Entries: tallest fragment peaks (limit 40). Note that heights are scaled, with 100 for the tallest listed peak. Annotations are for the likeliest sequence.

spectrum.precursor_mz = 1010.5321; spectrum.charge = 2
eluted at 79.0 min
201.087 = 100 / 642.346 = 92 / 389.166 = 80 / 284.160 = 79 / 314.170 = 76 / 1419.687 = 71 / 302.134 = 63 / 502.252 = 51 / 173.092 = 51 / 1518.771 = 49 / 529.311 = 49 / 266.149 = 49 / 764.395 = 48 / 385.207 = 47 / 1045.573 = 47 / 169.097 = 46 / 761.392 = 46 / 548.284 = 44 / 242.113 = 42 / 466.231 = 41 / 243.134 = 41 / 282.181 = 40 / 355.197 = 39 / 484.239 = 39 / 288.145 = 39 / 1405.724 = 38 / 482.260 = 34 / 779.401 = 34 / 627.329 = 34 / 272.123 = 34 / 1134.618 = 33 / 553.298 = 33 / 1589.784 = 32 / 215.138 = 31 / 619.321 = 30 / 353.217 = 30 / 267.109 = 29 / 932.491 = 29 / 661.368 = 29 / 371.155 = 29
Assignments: 642.346 (y7), 779.401 (y8), 1134.618 (y11), 1405.724 (y14), 502.252 (b5), 272.123 (y3-H2O), 761.392 (y8-H2O), 284.160 (b3-H2O), 355.197 (b4-H2O), 484.239 (b5-H2O), 282.181 (int. PAI), 302.134 (int. TAE), 314.170 (int. AEI), 353.217 (int. PAIA), 385.207 (int. IEAA), 389.166 (int. STAE), 482.260 (int. PAIAE), 553.298 (int. PAIAEA)
Suggested sequence: LSTAEIEAALIEHPAIAEAA
Chance of being right: 0.90
Mods: none | Precursor error: -1.4 ppm | Backbone bonds with an ion: 5 of 19 | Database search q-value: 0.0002 | Measured neutral mass: 2019.050 Da | Termini: one end was not made by the enzyme | Order taken from the database: L1-E5, E7-A9, L10-E12, P14-A20

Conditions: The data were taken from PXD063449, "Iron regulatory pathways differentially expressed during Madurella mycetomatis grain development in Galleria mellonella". Source species: Madurella mycetomatis. Cleavage enzyme: trypsin. These are HCD spectra acquired on Q Exactive.